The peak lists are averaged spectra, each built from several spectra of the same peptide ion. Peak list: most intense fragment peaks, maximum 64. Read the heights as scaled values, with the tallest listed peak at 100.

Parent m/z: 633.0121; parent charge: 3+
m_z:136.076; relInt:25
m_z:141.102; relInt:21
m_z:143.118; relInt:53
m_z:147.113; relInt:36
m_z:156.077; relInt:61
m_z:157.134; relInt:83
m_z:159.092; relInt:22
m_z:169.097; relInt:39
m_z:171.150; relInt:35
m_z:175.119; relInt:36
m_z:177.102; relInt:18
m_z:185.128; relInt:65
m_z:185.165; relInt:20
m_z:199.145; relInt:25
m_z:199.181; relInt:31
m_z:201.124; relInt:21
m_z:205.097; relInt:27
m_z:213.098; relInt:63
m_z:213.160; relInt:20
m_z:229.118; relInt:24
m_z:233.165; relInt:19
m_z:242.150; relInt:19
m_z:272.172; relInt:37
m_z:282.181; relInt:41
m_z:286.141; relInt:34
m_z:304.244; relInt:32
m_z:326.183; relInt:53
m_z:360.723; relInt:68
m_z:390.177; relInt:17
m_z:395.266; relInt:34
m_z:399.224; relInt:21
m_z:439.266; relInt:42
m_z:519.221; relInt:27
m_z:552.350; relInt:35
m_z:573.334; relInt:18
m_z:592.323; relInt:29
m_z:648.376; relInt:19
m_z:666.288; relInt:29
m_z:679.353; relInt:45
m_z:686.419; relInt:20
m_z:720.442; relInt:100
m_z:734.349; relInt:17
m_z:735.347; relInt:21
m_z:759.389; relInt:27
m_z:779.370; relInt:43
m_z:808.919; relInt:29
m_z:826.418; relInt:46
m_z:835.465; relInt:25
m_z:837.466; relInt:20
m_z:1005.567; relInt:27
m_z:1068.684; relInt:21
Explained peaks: y1 = 156.08 | a2 = 177.10 | b2 = 205.10 | y2 = 213.10 | internal PAL = 282.18 | internal GLD = 286.14 | y3 = 326.18 | y7++ = 360.72 | b4 = 390.18 | internal PALL = 395.27 | internal IGLD = 399.22 | y4 = 439.27 | b5 = 519.22 | y5 = 552.35 | b6 = 666.29 | y7 = 720.44 | b7 = 779.37 | y8 = 835.47 | y10 = 1005.57
Call: FGGQEFLIGLDPALLLGH
Estimated probability: 0.99
PTMs: none | Calculated monoisotopic mass: 1896.0145 Da | Backbone bonds with an ion: 13 of 17 | From protein: PTS system galactitol-specific EIIC component (gatC, P69831) | Residues: 286-303 | Residues the ladder does not order: F1-G2, G3-Q4, G9-L10, P12-A13

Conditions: The sample was sourced from Escherichia coli. Fragmentation method: HCD.